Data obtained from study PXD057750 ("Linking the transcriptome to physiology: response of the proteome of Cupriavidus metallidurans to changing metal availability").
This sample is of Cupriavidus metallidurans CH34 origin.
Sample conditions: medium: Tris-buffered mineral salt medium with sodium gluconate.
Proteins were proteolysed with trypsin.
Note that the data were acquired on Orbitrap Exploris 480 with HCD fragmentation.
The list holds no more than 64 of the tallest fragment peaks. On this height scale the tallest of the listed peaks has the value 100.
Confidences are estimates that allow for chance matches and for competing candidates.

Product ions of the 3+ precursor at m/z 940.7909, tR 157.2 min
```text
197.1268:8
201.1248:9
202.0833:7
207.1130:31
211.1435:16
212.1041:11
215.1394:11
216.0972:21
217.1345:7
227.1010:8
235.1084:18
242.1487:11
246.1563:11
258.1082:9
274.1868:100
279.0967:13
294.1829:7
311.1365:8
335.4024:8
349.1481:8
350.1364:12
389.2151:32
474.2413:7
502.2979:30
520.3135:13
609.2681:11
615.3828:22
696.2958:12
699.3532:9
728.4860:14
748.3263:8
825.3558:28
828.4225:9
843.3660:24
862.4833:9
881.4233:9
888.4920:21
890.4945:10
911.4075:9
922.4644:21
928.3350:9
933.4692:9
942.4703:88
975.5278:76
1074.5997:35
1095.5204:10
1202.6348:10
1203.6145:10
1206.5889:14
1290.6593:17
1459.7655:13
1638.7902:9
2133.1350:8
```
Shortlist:
1. SFNSAEQFLSAYDASQVSC(cam)LILDVR: 0.99
PTMs: carbamidomethylation on C19 | Molecular formula: C123H190N32O42S | Theoretical neutral mass: 2819.3436 Da | Precursor mass error: +2.6 ppm | Protein match: Two component transcriptional regulator, LuxR family (Rmet_1194, Q1LP46) | Residues: 41-65 | Organism: Cupriavidus metallidurans | Measured neutral mass: 2819.351 Da
Annotated peaks:
- int. LS, 201.1248
- int. NS, 202.0833
- a2, 207.1130
- int. SQ, 216.0972
- b2, 235.1084
- int. EQ, 258.1082
- y2, 274.1868
- int. YD, 279.0967
- b3, 349.1481
- int. AYD, 350.1364
- y3, 389.2151
- int. SC(cam)LI, 474.2413
- y4, 502.2979
- y5, 615.3828
- y7, 888.4920
- b8, 911.4075
- y8, 975.5278
- y9, 1074.5997
- y10, 1202.6348
- y14, 1638.7902